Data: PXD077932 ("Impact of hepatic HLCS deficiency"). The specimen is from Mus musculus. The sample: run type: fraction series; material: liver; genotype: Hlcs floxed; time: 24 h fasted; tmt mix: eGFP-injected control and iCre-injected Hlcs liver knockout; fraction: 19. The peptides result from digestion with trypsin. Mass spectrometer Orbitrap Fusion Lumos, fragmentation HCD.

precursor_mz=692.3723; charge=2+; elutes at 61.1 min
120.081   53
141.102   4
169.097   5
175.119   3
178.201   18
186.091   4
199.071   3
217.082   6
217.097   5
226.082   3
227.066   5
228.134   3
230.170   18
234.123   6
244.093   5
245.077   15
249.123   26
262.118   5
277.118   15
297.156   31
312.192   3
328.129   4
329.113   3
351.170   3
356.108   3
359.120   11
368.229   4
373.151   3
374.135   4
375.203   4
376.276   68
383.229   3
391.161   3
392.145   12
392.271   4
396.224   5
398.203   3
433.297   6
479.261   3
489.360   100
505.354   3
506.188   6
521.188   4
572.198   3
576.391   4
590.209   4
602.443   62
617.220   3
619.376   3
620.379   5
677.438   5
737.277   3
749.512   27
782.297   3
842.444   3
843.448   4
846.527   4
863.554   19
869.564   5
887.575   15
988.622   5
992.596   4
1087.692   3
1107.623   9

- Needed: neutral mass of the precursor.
  1382.730 Da, obtained as 2 × (m/z − 1.00728).

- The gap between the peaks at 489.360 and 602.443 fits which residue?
  The observed gap, 113.083, agrees with the residue mass of leucine or isoleucine (L/I), 113.084.

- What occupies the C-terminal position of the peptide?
  The residue is lysine (K).

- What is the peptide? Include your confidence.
  FEDENFILK(+229.16)
Conf.: firm
Other contenders: none in contention

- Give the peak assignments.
  imm(F)	120.081
ED-CO internal	217.082
EN-H2O internal	226.082
ED-H2O internal	227.066
tag ion	230.170
NF-CO internal	234.123
EN internal	244.093
ED internal	245.077
a2	249.123
NF internal	262.118
b2	277.118
DEN internal	359.120
ENF-H2O internal	373.151
b3-H2O	374.135
NFI internal	375.203
y1	376.276
ENF internal	391.161
b3	392.145
y2	489.360
DENF internal	506.188
b4	521.188
y3	602.443
b5-H2O	617.220
y4	749.512
b6	782.297
y5-NH3	846.527
y5	863.554
y6	992.596
y7	1107.623